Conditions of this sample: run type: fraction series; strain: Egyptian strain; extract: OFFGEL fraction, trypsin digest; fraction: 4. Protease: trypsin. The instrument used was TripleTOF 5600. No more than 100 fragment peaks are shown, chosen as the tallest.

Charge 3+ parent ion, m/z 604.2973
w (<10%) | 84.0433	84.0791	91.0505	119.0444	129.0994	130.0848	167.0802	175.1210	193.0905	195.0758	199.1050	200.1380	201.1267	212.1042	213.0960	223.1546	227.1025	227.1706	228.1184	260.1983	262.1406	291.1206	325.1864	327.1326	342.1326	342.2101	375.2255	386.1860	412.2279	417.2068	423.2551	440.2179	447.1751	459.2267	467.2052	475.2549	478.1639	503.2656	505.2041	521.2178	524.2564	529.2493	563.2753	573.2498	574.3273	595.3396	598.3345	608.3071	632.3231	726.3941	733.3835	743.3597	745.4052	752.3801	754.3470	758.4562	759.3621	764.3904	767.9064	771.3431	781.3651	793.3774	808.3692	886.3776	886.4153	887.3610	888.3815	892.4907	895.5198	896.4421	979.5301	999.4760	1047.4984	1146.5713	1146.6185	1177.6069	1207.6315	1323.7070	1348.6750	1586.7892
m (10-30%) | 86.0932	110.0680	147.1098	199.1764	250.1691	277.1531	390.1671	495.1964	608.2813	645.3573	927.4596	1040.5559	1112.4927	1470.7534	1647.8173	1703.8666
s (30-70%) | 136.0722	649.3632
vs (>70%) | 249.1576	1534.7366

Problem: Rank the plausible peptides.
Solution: YLGEGNHIYDPEYLK, 99%

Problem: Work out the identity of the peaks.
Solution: Imm-E-18 (84.0433); Imm-K-17 (84.0791); y1-17 (130.0848); internal-PE (227.1025); a2 (249.1576); y2 (260.1983); b2 (277.1531); y5^2+ (325.1864); internal-DPE (342.1326); b7^2+ (386.1860); internal-PEY (390.1671); y3 (423.2551); internal-YDPE (505.2041); b9^2+ (524.2564); internal-HIYD (529.2493); b10-17^2+ (573.2498); y5-17 (632.3231); y5 (649.3632); a7 (743.3597); y13-17^2+ (759.3621); y6 (764.3904); b7 (771.3431); y7 (927.4596); y8 (1040.5559); b9 (1047.4984); y9 (1177.6069); y11 (1348.6750); y13 (1534.7366); y14 (1647.8173)

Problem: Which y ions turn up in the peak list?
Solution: y2, y3, y5, y6, y7, y8, y9, y11, y13 and y14.